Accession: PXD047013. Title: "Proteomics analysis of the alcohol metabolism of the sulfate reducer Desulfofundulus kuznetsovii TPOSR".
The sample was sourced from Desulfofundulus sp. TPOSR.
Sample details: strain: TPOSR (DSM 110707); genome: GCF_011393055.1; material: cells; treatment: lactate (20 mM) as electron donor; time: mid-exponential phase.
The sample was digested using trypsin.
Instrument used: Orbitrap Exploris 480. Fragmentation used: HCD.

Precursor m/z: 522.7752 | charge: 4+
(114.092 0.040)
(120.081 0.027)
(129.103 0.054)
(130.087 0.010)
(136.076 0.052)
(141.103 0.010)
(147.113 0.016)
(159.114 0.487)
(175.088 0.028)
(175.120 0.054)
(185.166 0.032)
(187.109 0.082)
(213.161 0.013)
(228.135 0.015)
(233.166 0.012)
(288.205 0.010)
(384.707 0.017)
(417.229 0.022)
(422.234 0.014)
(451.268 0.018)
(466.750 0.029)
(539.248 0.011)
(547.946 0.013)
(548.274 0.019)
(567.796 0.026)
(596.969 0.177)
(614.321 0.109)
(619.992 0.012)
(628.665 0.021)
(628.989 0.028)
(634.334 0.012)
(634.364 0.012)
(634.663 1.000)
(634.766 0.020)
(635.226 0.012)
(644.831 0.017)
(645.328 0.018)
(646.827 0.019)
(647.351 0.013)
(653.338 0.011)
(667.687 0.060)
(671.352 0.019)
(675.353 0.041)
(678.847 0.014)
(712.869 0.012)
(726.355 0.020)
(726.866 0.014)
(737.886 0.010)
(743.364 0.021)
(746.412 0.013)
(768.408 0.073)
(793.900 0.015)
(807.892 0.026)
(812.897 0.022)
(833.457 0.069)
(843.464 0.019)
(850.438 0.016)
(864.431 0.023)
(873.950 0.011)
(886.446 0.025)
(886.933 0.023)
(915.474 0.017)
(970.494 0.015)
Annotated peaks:
- y14+++, 634.663
- a2+, 159.114
- y13+++, 596.969
- b2+, 187.109
- y6+, 768.408
- y15+++, 667.687
- y1+, 175.120
- Y immonium, 136.076
- int. VL-CO, 185.166
- F immonium, 120.081
- y12-NH3++, 812.897
- y11++, 743.364
- y5+, 671.352
- y3+, 451.268
- y6++, 384.707
- y10++, 678.847
- y12+++, 547.946
- int. VL, 213.161
- b12++, 737.886
- y2+, 288.205
Candidates, best first:
* SVLFREETRW[Oxidation]PGYYIR, probability 70%